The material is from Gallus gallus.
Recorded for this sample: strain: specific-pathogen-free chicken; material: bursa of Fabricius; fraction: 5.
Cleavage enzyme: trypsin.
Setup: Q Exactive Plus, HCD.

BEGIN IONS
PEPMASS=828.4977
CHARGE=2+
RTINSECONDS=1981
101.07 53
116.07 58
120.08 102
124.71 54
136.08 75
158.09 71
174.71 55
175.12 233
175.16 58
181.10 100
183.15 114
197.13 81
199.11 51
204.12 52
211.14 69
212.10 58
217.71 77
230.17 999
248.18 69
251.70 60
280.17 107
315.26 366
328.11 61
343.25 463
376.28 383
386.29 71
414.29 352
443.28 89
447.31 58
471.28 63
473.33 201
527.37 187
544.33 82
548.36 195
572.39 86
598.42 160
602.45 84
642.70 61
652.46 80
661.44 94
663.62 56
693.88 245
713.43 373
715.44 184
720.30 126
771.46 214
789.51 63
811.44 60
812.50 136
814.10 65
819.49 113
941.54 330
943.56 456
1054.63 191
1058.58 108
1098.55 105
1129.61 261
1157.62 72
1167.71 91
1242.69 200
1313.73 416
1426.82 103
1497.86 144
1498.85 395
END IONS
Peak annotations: [(175.12, "y1 +R"), (715.44, "y6"), (943.56, "y8 +VE"), (1058.58, "y9 +D"), (1129.61, "y10 +A"), (1242.69, "y11 +L"), (1313.73, "y12 +A"), (343.25, "b1 +(+229.16)-I"), (414.29, "b2 +A"), (527.37, "b3 +L"), (598.42, "b4 +A"), (713.43, "b5 +D"), (812.50, "b6 +V"), (941.54, "b7 +E"), (1054.63, "b8 +L"), (1167.71, "b9 +L"), (158.09, "y1-NH3"), (315.26, "a1"), (386.29, "a2"), (819.49, "parent-H2O²⁺"), (101.07, "imm Q"), (230.17, "intact tag")]
Suggested sequence: (+229.16)-IALADVELLQSVR [0.99]
Elemental formula: C71[13C]4H131N18[15N]O22
Mass error: -0.7 ppm
Intensity explained: 57%
Backbone bonds with an ion: 10 of 12
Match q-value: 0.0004
Source protein: Ferroptosis suppressor protein 1 (AIFM2, A0A8V0ZEI0)
Precursor neutral mass: 1654.981 Da
Residues the ladder does not order: Q10-V12